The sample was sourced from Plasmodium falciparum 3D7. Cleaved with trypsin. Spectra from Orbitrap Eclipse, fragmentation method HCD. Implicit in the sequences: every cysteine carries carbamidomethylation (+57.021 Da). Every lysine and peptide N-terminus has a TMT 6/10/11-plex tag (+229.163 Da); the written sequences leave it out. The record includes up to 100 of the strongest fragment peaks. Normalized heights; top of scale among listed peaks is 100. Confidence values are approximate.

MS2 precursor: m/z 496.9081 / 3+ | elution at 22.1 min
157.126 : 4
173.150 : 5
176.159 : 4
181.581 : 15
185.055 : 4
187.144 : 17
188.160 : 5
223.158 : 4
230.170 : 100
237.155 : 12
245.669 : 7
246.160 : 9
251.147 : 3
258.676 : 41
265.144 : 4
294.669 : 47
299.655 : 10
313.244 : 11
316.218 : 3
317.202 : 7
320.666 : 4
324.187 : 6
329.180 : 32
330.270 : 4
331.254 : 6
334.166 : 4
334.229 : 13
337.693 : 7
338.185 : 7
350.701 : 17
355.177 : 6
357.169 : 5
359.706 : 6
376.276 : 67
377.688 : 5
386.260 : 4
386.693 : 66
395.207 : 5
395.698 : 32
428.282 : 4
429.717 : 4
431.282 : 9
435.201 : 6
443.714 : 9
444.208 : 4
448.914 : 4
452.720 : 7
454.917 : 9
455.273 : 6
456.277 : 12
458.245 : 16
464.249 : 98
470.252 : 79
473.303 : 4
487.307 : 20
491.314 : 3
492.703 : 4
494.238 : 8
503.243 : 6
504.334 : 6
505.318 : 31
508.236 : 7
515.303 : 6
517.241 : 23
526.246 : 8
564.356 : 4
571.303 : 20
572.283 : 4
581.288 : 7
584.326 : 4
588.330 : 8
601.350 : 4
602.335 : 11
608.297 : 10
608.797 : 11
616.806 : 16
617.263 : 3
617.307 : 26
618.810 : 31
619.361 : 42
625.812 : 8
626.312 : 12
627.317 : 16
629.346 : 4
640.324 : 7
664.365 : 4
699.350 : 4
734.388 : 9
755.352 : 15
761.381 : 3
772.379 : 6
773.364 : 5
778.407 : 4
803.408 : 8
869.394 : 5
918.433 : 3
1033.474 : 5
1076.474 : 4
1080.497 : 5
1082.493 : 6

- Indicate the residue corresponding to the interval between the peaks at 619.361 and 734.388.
  They sit 115.027 apart, and that matches aspartate (D) (residue mass 115.027).

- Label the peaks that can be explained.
  cleaved tag: 230.170
b2^2: 237.155
b3^2: 294.669
b1: 317.202
b4-H3PO4^2: 329.180
y1: 376.276
b5-H3PO4^2: 386.693
b6-H3PO4^2: 443.714
b2-NH3: 456.277
precursor-H3PO4^3: 464.249
b2: 473.303
y2-H2O: 487.307
b6^2: 492.703
y2: 505.318
b7-H3PO4^2: 508.236
b3-NH3: 571.303
b3: 588.330
y3-H2O: 601.350
y3-NH3: 602.335
y3: 619.361
y4: 734.388
b5-H3PO4: 772.379
y5-H3PO4: 803.408
y6-H3PO4: 918.433

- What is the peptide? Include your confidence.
  SRDS(ph)DNEK
Estimated probability: 0.99
Also possible: none

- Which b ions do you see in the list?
  b1, b2, b3 and b6.

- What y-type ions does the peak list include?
  y1, y2, y3 and y4.

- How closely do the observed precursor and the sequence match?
  Expected m/z 496.9080; deviation +0.1 ppm.

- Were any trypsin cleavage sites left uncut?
  Missed sites: 1, after R2.